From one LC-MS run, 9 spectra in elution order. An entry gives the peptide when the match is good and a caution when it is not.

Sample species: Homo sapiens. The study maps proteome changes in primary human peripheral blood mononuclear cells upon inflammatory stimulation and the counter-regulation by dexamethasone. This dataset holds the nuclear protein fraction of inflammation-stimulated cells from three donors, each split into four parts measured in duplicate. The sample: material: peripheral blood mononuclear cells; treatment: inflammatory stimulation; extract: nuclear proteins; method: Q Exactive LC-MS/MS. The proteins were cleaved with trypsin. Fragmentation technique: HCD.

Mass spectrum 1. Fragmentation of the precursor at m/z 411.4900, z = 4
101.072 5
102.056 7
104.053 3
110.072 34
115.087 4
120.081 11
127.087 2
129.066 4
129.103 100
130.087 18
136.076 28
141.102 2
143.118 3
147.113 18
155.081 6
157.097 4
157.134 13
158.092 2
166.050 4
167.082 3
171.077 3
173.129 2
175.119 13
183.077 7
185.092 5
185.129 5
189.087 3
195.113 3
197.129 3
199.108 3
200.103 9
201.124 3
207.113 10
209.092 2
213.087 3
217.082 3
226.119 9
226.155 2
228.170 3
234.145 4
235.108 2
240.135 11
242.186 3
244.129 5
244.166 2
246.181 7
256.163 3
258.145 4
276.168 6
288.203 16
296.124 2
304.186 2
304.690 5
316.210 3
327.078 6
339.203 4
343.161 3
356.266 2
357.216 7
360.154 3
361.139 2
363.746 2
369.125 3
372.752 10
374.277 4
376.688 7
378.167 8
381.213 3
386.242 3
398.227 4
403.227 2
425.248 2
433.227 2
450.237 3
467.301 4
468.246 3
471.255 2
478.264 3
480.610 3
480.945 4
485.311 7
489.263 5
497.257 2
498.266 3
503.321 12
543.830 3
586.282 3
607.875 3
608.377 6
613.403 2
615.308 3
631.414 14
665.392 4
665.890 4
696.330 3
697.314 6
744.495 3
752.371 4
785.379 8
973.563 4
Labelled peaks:
y1 147.11
y2 246.18
y3 374.28
y4 503.32
y5 631.41
y5++ 316.21
y6 744.50
y6++ 372.75
y8 973.56
y9++ 543.83
y10++ 607.88
y11++ 665.39
b2 185.13
y1-H2O 129.10
y1-NH3 130.09
y2-H2O 228.17
y3-H2O 356.27
y4-H2O 485.31
y5-H2O 613.40
y6-H2O++ 363.75
a2 157.13
LND internal 343.16
DKL internal 357.22
KEK internal 386.24
DKLN internal 471.26
imm E 102.06
y11++ iso1 665.89
ID: IAQ[Deamidated]DKLNDIKEKVK
Reliability: 95%
Precursor mass error: +0.5 ppm
Measured neutral mass: 1641.931 Da

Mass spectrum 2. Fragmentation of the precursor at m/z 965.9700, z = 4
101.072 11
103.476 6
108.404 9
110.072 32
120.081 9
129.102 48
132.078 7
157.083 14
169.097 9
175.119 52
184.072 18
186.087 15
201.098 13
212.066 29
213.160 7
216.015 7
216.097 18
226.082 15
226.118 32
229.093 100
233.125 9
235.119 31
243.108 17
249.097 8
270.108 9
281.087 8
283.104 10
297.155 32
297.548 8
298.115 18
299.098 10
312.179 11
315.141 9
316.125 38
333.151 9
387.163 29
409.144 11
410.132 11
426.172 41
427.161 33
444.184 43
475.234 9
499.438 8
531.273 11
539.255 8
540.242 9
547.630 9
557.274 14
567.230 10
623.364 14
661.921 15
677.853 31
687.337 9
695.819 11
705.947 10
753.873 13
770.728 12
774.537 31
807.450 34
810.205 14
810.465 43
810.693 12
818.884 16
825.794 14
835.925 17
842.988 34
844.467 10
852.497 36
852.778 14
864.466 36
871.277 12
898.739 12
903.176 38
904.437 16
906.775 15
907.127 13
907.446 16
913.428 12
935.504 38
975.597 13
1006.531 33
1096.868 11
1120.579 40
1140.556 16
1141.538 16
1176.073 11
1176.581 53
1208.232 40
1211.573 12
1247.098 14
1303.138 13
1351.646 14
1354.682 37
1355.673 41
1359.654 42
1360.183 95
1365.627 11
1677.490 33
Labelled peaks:
y1 175.12
y5 623.36
y7 807.45
y8 864.47
y9 935.50
y10 1006.53
y11 1120.58
y13 1354.68
y13++ 677.85
y16++ 835.93
y22++ 1140.56
y23++ 1176.07
y24++ 1211.57
y25++ 1247.10
y27++ 1359.65
y27+++ 906.78
b2 229.09
b3 316.13
b4 444.18
b5 557.27
b2-NH3 212.07
b3-H2O 298.12
b3-NH3 299.10
b4-H2O 426.17
b4-NH3 427.16
b5-H2O 539.26
b5-NH3 540.24
a2 201.10
GQ internal 186.09
SQ internal 216.10
QP internal 226.12
PH internal 235.12
QN internal 243.11
PQA internal 297.16
SGQN internal 387.16
imm Q 101.07
imm H 110.07
y23++ iso1 1176.58
ID: NNSQIASGQNQPQAAAGSHQLSMGQPHNAAGPSPHTLR as its M+1 isotope
Reliability: 90%
Measured neutral mass: 3859.851 Da (M+1 peak)

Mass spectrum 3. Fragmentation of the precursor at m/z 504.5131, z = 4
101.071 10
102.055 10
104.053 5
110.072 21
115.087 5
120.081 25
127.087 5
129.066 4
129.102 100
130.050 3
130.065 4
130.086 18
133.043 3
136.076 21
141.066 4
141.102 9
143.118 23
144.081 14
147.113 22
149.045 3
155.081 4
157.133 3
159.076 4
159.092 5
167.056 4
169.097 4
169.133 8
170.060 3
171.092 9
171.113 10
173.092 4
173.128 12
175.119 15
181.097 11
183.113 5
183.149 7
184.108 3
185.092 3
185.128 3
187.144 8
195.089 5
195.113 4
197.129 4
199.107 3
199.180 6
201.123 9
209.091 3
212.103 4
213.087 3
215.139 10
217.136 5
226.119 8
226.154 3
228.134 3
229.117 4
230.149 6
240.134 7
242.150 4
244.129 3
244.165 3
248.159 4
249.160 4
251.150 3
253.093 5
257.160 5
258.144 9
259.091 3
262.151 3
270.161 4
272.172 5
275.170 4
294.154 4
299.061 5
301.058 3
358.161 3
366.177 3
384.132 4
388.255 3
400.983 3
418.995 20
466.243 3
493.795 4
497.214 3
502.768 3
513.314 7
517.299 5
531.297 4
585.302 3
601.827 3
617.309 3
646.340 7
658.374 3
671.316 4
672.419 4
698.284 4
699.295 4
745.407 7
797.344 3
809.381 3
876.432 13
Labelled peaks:
y1 147.11
y2 275.17
y3 388.26
y4 517.30
y5 646.34
y6 745.41
b2 171.11
y1-H2O 129.10
y1-NH3 130.09
y2-H2O 257.16
b4-NH3++ 199.11
a2 143.12
a3 258.14
imm Q 101.07
imm E 102.06
imm M 104.05
imm H 110.07
ID: VADKMDHLMTKVEELQK
Reliability: 90%
Precursor mass error: +0.3 ppm
Measured neutral mass: 2014.023 Da

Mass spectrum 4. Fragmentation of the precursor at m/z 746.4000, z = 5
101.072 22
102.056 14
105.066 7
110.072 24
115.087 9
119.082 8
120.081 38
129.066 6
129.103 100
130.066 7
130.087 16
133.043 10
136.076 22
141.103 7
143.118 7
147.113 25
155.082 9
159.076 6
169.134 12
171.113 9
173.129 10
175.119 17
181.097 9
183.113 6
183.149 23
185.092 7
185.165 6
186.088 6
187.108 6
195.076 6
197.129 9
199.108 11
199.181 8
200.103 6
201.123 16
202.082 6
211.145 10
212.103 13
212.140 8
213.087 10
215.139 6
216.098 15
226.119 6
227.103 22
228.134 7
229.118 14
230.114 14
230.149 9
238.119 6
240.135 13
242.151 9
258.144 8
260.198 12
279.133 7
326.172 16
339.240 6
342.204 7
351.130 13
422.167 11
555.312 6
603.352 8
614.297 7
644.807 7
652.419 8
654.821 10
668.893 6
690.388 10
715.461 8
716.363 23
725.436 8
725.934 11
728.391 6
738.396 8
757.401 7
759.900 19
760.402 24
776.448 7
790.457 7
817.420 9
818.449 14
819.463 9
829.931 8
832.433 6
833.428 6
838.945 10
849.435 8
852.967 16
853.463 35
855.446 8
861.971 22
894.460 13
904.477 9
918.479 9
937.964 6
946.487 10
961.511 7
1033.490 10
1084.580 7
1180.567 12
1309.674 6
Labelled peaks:
y1 147.11
y2 260.20
y6 603.35
y7 690.39
y9 918.48
y10 1033.49
y11 1180.57
y12++ 654.82
y14++ 759.90
y16++ 838.95
y18++ 946.49
b2 230.15
b5 555.31
b12++ 668.89
b13++ 725.44
b15++ 818.45
b16++ 861.97
y1-H2O 129.10
y1-NH3 130.09
y4-NH3++ 201.12
y16-H2O++ 829.93
y17-NH3++ 894.46
y18-NH3++ 937.96
b2-H2O 212.14
b16-H2O++ 852.97
b16-NH3++ 853.46
GSI-H2O internal 240.14
GSI internal 258.14
PEV internal 326.17
PIK internal 339.24
imm Q 101.07
imm E 102.06
imm F 120.08
b13++ iso1 725.93
y14++ iso1 760.40
ID: KTPEVVQSTRPIIEGSISQGTPIKFDNNSGQSAIK as its M+1 isotope
Reliability: 90%
Measured neutral mass: 3726.964 Da (M+1 peak)

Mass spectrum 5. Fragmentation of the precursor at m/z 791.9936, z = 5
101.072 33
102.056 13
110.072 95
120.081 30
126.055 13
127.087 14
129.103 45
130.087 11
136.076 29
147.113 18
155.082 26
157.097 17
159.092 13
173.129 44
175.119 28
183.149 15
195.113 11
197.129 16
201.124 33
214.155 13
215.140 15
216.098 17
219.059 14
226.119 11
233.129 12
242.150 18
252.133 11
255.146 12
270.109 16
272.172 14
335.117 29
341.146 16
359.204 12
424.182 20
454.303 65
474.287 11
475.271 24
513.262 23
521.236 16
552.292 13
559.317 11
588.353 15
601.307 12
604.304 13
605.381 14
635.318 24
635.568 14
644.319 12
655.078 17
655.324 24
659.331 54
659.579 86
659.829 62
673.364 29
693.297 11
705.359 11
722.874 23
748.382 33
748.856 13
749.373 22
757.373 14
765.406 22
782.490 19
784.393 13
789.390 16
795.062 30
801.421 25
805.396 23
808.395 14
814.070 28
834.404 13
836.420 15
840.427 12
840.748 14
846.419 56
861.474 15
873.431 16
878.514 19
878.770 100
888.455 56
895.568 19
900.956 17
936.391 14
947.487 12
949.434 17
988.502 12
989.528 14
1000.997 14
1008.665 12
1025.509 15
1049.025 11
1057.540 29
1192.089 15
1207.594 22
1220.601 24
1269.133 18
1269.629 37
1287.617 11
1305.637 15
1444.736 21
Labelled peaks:
y1 175.12
y2 272.17
y3 359.20
y5 559.32
y6 673.36
y7 801.42
y8 888.46
y9 1025.51
y9++ 513.26
y15++ 900.96
y17++ 1001.00
y18++ 1057.54
y18+++ 705.36
y21++ 1192.09
y21+++ 795.06
y22++ 1220.60
y22+++ 814.07
y23++ 1269.13
y23+++ 846.42
y24+++ 878.77
b2 242.15
b5 605.38
b6 765.41
y2-NH3 255.15
y7-NH3 784.39
y13-H2O++ 749.37
y18-NH3++ 1049.03
b4-H2O 474.29
b4-NH3 475.27
b5-NH3 588.35
b6-NH3 748.38
b7-NH3 861.47
b8-NH3 989.53
b9-H2O++ 552.29
b12-NH3 1305.64
a1 101.07
a2 214.16
PG-CO internal 127.09
PG internal 155.08
SL-CO internal 173.13
PP internal 195.11
SL internal 201.12
SQ internal 216.10
PPG internal 252.13
PGD internal 270.11
PGPGD internal 424.18
PPGPGD internal 521.24
imm E 102.06
imm H 110.07
imm F 120.08
y23++ iso1 1269.63
ID: QLLHLC[Carbamidomethyl]LQDGGSPPGPGDLAEERTEFLHSQNSLSPR
Reliability: 99%
Precursor mass error: +0.8 ppm
Measured neutral mass: 3954.932 Da

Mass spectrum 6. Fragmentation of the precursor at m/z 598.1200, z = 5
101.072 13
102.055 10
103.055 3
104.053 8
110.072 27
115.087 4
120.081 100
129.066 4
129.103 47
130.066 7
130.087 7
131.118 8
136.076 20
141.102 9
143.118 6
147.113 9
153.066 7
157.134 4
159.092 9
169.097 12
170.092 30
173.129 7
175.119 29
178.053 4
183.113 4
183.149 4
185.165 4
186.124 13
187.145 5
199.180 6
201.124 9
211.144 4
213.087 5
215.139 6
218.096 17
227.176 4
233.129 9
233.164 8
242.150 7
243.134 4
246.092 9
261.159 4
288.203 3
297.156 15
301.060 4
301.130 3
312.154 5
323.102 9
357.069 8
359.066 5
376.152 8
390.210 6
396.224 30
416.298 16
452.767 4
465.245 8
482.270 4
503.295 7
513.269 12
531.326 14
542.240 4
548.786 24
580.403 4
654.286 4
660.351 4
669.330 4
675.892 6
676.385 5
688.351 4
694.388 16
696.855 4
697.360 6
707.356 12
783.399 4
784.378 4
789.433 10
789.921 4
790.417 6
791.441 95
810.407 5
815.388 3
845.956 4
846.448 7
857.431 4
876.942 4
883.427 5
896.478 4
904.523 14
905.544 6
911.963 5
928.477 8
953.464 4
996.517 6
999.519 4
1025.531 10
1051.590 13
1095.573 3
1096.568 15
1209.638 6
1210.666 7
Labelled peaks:
y1 175.12
y3 416.30
y4 531.33
y5 694.39
y6 791.44
y6++ 396.22
y7 904.52
y7++ 452.77
y8 1051.59
y16+++ 660.35
b2 246.09
b11 1095.57
b17++ 911.96
y5-H2O 676.39
a2 218.10
PAQ internal 297.16
PYD internal 376.15
PAQPA internal 465.25
imm Q 101.07
imm E 102.06
imm M 104.05
imm F 120.08
imm Y 136.08
ID: NMGKPAQPALSREELEALFLPYDLKR
Reliability: 90%
Precursor mass error: -3.7 ppm
Measured neutral mass: 2985.564 Da

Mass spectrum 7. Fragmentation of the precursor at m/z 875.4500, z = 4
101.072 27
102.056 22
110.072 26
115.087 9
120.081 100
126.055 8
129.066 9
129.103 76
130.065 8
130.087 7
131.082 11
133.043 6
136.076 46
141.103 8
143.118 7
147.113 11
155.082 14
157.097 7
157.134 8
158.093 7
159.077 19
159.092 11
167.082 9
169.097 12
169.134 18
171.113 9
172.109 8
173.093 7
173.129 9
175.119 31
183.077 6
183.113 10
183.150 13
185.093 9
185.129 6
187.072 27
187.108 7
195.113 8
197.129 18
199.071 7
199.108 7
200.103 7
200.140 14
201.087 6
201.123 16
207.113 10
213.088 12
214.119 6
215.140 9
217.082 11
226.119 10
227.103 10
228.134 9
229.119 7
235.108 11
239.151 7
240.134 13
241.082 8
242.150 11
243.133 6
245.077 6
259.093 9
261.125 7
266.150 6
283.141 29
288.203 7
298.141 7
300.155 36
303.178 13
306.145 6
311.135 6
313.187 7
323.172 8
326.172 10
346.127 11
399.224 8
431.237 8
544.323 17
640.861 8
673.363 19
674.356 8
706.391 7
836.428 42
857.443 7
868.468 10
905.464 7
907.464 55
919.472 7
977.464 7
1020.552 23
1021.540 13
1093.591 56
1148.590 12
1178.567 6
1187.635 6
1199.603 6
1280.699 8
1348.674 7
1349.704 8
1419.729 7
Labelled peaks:
y1 175.12
y3 303.18
y4 431.24
y5 544.32
y6 673.36
y7 836.43
y8 907.46
y9 1020.55
y12 1348.67
y13 1419.73
y1-NH3 158.09
SAF internal 306.15
AQL internal 313.19
SEE internal 346.13
imm Q 101.07
imm E 102.06
imm F 120.08
imm Y 136.08
ID: RAFELQKSAFSEEVN[Deamidated]IKTAEAQLAYELQGAR
Reliability: 50%
Alternatives: RAFELQ[Deamidated]KSAFSEEVNIKTAEAQLAYELQGAR - 35%; RAFELQKSAFSEEVNIKTAEAQLAYELQGAR as its M+1 isotope - 5%
Measured neutral mass: 3497.771 Da

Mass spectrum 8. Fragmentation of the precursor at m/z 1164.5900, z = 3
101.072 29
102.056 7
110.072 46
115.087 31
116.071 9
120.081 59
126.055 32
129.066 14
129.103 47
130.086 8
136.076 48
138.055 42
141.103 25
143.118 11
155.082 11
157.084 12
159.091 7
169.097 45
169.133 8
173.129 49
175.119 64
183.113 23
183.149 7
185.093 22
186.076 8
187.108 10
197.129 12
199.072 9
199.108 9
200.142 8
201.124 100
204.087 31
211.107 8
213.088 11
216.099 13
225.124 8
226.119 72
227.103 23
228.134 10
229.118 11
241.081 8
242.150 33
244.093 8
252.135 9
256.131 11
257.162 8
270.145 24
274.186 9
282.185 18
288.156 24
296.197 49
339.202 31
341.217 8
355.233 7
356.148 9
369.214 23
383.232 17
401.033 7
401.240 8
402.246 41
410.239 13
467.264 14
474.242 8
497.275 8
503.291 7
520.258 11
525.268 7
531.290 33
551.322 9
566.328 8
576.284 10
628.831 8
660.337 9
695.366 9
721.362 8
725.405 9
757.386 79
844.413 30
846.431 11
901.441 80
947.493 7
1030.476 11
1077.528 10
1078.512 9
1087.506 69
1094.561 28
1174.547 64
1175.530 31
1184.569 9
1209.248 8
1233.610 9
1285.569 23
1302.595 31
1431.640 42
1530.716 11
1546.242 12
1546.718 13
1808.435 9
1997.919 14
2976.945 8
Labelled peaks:
y1 175.12
y2 274.19
y4 402.25
y5 531.29
y6 660.34
y7 757.39
y8 844.41
y9 901.44
y10 1030.48
y11 1087.51
y12 1174.55
y13 1302.60
y14 1431.64
y15 1530.72
b2 201.12
b4 401.24
y2-NH3 257.16
y13-NH3 1285.57
b2-H2O 183.11
b3-H2O 296.20
b4-H2O 383.23
b6-H2O 551.32
a2 173.13
GA internal 129.07
PA-CO internal 141.10
PA internal 169.10
SP internal 185.09
PE-CO internal 199.11
QV-CO internal 200.14
VE-H2O internal 211.11
QS internal 216.10
PQ internal 226.12
PE internal 227.10
QV internal 228.13
VE internal 229.12
LQ internal 242.15
QD internal 244.09
SPA internal 256.13
SLS-H2O internal 270.15
SLS internal 288.16
PQL internal 339.20
LQV internal 341.22
PEE internal 356.15
LSPA internal 369.21
PALQ internal 410.24
PQLQ internal 467.26
PALQD internal 525.27
PQLQV internal 566.33
imm Q 101.07
imm E 102.06
imm H 110.07
imm F 120.08
ID: LSLSPALQDALHTFPQLQVEQSGEGSPEEGAVR as its M+1 isotope
Reliability: 85%
Measured neutral mass: 3490.748 Da (M+1 peak)

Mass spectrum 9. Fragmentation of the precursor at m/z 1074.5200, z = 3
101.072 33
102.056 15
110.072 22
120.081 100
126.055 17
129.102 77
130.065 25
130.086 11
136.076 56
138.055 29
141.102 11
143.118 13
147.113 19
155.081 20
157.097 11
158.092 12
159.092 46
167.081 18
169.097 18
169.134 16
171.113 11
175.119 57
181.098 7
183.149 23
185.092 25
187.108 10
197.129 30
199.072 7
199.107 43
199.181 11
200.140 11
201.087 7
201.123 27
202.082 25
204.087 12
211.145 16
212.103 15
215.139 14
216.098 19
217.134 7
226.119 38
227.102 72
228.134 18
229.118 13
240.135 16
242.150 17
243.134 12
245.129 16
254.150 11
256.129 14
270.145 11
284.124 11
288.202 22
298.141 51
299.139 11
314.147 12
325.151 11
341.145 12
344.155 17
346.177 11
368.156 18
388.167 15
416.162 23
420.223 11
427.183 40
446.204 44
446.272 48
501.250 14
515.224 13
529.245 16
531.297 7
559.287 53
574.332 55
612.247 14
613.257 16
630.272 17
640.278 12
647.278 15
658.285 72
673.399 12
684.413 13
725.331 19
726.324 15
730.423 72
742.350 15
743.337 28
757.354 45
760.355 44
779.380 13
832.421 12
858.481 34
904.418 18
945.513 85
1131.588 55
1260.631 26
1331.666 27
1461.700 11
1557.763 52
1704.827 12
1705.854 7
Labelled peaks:
y1 175.12
y2 288.20
y4 446.27
y5 574.33
y6 673.40
y7 730.42
y8 858.48
y9 945.51
y10 1131.59
y11 1260.63
y12 1331.67
y14 1557.76
y14++ 779.38
y15 1704.83
y26++ 1461.70
b2 202.08
b3 299.14
b6 647.28
b7 760.36
y1-NH3 158.09
b4-H2O 368.16
b5-H2O 515.22
b7-H2O 742.35
b7-NH3 743.34
PTG internal 256.13
PEA internal 298.14
PTGC[Carbamidomethyl] internal 416.16
PEAE internal 427.18
NPSF internal 446.20
PTGC[Carbamidomethyl]L internal 529.25
PSFNI internal 559.29
PEAEW internal 613.26
PTGC[Carbamidomethyl]LE internal 658.29
imm Q 101.07
imm E 102.06
imm F 120.08
imm W 159.09
ID: SNPSFNIPTGC[Carbamidomethyl]LEVFPEAEWSQGVQGTLR as its M+1 isotope
Reliability: 90%
Measured neutral mass: 3220.538 Da (M+1 peak)